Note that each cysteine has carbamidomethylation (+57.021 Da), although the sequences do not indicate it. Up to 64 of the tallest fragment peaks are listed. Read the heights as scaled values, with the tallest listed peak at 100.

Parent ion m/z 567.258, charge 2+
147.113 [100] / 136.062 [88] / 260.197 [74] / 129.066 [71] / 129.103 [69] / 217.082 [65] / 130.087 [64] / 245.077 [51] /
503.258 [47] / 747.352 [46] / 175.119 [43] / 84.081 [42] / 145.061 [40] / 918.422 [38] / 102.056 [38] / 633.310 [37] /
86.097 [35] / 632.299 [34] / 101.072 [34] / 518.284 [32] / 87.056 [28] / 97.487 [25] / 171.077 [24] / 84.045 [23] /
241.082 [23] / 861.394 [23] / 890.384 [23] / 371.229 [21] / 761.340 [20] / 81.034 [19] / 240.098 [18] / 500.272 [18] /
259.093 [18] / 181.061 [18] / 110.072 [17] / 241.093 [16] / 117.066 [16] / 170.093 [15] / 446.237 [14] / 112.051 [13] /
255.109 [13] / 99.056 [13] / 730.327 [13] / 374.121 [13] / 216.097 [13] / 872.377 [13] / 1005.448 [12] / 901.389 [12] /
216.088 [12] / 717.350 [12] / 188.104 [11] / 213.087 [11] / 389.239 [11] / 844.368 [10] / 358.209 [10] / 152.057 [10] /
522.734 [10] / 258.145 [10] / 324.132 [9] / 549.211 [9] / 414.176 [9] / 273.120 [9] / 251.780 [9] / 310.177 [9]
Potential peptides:
  AGSGNNDEELK (prob. 99%)
Mods: none; Chemical formula: C44H72N14O21; Monoisotopic mass: 1132.4996 Da; Explained intensity: 67%; Bonds covered: 9 of 10; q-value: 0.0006; Precursor neutral mass: 1132.501 Da; Stretches of unproven order: A1-G2
Explained peaks: y1 at 147.113; y2 at 260.197; b2 at 129.066; y1-18 at 129.103; internal-DE-28 at 217.082; y1-17 at 130.087; internal-DE at 245.077; y6 at 747.352; imm. K-17 at 84.081; internal-GS at 145.061; y8 at 918.422; imm. E at 102.056; y5 at 633.310; imm. L/I at 86.097; a2 at 101.072; y4 at 518.284; imm. N at 87.056; imm. E-18 at 84.045; internal-EE-18 at 241.082; y7 at 861.394; y3-18 at 371.229; y4-18 at 500.272; internal-EE at 259.093; internal-GS-28 at 117.066; b4-18 at 255.109; y6-17 at 730.327; internal-DEE at 374.121; b3 at 216.097; y9 at 1005.448; y8-17 at 901.389; a3 at 188.104; y3 at 389.239; y7-17 at 844.368; y10-18(2+) at 522.734; b4 at 273.120

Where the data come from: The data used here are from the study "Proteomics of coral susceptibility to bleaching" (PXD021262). Digestion enzyme: trypsin. Fragmentation: HCD; instrument: Q Exactive.